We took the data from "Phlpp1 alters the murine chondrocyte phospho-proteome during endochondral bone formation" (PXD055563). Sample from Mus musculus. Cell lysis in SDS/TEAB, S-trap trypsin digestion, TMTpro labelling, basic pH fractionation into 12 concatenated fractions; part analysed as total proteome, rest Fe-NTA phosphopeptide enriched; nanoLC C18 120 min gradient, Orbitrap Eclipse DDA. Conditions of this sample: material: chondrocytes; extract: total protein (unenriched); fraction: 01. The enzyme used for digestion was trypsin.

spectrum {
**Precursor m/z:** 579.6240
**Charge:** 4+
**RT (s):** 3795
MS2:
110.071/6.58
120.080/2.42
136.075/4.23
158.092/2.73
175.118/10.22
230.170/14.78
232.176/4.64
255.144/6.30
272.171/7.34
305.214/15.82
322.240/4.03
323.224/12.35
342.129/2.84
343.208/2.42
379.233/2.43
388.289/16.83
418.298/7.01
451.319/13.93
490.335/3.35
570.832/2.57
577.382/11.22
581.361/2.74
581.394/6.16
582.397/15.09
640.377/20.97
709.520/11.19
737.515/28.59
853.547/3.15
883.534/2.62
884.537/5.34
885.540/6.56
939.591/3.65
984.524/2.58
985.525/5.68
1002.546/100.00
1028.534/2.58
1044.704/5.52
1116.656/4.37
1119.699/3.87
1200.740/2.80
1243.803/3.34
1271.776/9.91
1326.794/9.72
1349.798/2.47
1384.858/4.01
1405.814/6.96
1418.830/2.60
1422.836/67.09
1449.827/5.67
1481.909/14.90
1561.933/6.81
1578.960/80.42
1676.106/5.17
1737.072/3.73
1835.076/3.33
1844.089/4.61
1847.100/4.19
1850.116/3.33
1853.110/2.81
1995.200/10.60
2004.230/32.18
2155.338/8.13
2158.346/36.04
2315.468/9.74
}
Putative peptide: [+304.2071]-K[+304.2071]PPLAQK[+304.2071]PSIAPR
Confidence: secure, 99%
Modifications: a TMTpro tag on the N-terminus, a TMTpro tag on K1 and a TMTpro tag on K7
Elemental formula: C88[13C]21H186N22[15N]6O25
Precursor mass error: -0.1 ppm
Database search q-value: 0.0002
Species: Mus musculus
Interpreted peaks:
175.118 y1
272.171 y2
343.208 y3
640.377 y6
1200.740 y8
1271.776 y9
1384.858 y10
1481.909 y11
1578.960 y12
737.515 b1
1044.704 b4
1243.803 b6
1676.106 b7
158.092 y1-NH3
255.144 y2-NH3
1561.933 y12-NH3
709.520 a1
2315.468 precursor
379.233 int PPLA
939.591 int PPLAQK[+304.2071]
305.214 tag ion